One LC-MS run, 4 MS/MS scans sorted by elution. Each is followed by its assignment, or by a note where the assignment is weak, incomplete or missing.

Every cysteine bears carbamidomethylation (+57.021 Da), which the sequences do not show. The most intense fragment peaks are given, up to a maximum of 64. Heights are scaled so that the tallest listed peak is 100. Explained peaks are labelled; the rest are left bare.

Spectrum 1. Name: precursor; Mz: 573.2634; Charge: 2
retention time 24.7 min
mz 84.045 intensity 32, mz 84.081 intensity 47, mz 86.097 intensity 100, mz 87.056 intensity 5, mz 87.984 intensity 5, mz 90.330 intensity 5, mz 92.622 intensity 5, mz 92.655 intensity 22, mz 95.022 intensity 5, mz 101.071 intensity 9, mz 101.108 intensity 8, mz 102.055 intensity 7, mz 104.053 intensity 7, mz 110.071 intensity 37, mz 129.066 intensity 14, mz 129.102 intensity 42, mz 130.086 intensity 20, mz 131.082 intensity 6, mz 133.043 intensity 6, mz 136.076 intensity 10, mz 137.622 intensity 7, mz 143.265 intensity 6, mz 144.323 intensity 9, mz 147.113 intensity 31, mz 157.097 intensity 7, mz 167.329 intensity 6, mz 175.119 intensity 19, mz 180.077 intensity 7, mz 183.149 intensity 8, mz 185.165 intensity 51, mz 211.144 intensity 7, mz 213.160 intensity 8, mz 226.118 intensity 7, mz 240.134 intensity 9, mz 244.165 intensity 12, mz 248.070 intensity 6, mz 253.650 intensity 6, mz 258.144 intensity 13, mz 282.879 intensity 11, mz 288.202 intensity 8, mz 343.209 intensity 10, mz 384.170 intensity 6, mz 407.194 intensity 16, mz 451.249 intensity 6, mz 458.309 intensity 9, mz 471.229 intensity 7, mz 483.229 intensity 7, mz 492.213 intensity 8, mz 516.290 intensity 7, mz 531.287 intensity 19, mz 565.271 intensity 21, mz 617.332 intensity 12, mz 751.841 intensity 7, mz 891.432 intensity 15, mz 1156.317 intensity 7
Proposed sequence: not identified
Neutral mass: 1144.512 Da

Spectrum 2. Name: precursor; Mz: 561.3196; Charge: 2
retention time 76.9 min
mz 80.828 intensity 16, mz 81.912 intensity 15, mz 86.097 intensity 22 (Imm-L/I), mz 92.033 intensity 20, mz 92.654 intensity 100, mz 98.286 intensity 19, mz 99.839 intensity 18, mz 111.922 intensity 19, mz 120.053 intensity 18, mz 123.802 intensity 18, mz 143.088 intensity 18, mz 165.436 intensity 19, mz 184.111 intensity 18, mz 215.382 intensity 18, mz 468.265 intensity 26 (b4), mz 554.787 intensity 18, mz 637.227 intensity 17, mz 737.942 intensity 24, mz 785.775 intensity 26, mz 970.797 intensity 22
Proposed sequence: DPRVALPPEK
Confidence in the match: 0.40
Could also be: other, 0.60
Neutral mass: 1120.625 Da

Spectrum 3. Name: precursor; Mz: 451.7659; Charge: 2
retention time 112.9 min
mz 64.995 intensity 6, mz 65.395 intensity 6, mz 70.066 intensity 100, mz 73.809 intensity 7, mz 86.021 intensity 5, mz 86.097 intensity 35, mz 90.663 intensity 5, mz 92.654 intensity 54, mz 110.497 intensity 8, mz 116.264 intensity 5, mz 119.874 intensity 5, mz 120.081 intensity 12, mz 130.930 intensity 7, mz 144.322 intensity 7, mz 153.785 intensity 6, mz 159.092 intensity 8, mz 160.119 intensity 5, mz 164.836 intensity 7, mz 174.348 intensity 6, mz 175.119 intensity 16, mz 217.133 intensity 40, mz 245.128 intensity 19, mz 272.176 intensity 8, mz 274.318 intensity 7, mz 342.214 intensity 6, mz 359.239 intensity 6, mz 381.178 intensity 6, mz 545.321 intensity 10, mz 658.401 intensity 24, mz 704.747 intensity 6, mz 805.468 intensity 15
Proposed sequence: none found
Neutral mass: 901.517 Da

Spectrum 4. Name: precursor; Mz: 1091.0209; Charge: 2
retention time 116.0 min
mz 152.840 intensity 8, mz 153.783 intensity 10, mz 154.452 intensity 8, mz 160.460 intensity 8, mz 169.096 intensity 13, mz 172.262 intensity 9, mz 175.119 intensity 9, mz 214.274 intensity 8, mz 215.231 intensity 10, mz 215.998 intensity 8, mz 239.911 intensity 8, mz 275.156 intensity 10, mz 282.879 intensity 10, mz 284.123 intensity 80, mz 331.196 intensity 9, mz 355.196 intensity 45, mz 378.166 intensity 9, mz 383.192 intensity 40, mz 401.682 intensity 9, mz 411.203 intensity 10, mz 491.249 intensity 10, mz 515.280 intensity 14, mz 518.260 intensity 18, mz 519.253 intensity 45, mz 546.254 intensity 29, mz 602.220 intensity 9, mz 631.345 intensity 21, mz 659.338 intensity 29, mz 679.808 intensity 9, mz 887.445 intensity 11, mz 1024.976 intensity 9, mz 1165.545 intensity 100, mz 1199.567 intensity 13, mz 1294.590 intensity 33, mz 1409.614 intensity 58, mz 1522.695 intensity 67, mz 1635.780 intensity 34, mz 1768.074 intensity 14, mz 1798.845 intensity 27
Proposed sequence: no reliable match
Neutral mass: 2180.027 Da

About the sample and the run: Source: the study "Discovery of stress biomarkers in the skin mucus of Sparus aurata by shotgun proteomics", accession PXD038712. This one is from Sparus aurata. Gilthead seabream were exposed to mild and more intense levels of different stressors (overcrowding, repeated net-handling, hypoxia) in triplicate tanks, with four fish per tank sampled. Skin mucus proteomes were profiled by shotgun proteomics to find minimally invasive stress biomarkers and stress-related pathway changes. Recorded for this sample: material: skin mucus; treatment: hypoxia. Protease used: trypsin. MS used: Q Exactive.